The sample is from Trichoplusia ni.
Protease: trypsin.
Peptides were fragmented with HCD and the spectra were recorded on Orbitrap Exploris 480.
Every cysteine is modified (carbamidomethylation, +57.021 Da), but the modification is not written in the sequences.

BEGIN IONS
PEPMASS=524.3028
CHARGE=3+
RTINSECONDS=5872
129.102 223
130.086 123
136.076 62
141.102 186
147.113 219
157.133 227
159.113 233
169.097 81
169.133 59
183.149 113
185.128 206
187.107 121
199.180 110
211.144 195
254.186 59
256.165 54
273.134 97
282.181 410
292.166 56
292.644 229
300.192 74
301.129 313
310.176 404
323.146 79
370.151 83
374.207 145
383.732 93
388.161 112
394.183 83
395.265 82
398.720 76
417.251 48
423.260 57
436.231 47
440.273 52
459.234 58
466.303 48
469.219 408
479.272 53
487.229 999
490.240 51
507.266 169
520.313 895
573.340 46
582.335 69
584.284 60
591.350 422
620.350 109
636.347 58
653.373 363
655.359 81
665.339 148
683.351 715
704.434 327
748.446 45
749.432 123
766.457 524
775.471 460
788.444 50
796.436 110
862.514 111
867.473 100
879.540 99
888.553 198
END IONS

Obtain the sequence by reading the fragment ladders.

The neutral mass of the precursor (m/z 524.3028, 3+) is 1569.887 Da.

The y ions, taken from the C-terminus, build up from water plus a proton (19.018):
y1 147.113: +128.095 = K
y2 310.176: +163.063 = Y
y3 423.260: +113.084 = L/I
y4 520.313: +97.053 = P
y5 591.350: +71.037 = A
y6 704.434: +113.084 = L/I
y7 775.471: +71.037 = A
y8 888.553: +113.082 = L/I
MH+ minus the last y ion: 682.34 = unidentified residues

For the b series, read from the N-terminus and start from a proton (1.007):
b2 301.129: +300.122 = a mass that would fit H + Y, or N + W
b3 388.161: +87.032 = S
b4 487.229: +99.068 = V
b5 584.284: +97.055 = P
b6 683.351: +99.067 = V
b7 796.436: +113.085 = L/I
b8 867.473: +71.037 = A

Combined: <gap 300.122>SVPVLALAPLYK. These steps give only the mass of each gap. L is written for L/I.

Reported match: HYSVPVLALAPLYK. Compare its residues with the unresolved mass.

300.122 = HY (calculated 300.122)
Total: 1569.892 Da calculated, 1569.887 Da from the precursor.

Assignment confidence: 99%
Ion assignments: 129.10 = y1-H2O; 130.09 = y1-NH3; 136.08 = immonium Y; 141.10 = internal-AP-CO; 147.11 = y1; 157.13 = internal-LA-CO; 159.11 = internal-SV-CO; 169.10 = internal-AP; 183.15 = internal-PL-CO; 185.13 = internal-LA; 187.11 = internal-SV; 211.14 = internal-PL; 256.17 = internal-ALA; 273.13 = a2; 282.18 = internal-LAP; 292.17 = y2-H2O; 292.64 = b5++; 301.13 = b2; 310.18 = y2; 370.15 = b3-H2O; 374.21 = internal-PLY; 388.16 = b3; 395.27 = internal-LAPL; 398.72 = b7++; 423.26 = y3; 459.23 = a4; 469.22 = b4-H2O; 487.23 = b4; 520.31 = y4; 584.28 = b5; 591.35 = y5; 655.36 = a6; 665.34 = b6-H2O; 683.35 = b6; 704.43 = y6; 775.47 = y7; 796.44 = b7; 867.47 = b8; 888.55 = y8